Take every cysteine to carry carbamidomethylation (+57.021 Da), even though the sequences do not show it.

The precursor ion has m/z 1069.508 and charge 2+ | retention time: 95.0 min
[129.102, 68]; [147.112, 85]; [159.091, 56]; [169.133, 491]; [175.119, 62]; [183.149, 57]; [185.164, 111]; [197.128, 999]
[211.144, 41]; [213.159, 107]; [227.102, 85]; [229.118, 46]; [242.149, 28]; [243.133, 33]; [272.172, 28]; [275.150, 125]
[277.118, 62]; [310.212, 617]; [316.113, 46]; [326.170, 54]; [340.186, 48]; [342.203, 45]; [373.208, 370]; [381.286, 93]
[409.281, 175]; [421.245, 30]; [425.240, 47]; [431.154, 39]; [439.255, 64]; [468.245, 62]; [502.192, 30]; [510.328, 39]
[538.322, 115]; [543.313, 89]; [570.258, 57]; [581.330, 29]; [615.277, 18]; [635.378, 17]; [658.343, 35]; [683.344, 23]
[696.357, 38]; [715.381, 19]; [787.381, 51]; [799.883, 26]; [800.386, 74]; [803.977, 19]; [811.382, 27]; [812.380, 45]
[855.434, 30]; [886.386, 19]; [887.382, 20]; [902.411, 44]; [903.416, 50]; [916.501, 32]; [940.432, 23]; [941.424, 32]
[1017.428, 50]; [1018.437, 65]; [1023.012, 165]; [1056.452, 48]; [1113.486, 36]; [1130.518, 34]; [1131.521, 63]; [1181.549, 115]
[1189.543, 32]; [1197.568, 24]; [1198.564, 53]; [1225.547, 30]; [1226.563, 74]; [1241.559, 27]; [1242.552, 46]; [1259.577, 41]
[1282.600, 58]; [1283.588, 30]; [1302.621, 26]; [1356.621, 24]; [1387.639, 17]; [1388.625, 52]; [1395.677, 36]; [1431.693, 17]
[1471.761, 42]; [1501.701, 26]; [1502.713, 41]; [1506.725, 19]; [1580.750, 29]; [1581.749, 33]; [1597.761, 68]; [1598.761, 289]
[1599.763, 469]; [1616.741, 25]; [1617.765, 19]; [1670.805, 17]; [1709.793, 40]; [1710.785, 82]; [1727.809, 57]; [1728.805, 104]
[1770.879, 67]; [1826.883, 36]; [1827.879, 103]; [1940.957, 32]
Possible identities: {"WDEALQLTPNDATLYEMK": 0.90}
From protein: Tetratricopeptide repeat protein 33 (TTC33, Q6PID6)
Residues: 82-99
Species: Homo sapiens
Precursor neutral mass: 2137.001 Da
Order not shown by the fragments: W1-E3, P9-D11, A12-T13, Y15-M17
Peaks accounted for: y10 1181.549, y1 147.112, y1-H2O 129.102, y11 1282.600, y4 570.258, imm. W 159.091, b3 431.154, y12 1395.677, b11 1283.588, b4 502.192, y7 855.434, y5 683.344, b8-NH3 940.432, y13-NH3 1506.725, b5 615.277

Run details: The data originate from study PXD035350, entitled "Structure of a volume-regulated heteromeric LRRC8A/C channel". Species in the dataset: Homo sapiens and Mus musculus. The enzyme used for digestion was trypsin. Tandem mass spectra were obtained on Orbitrap Exploris 480.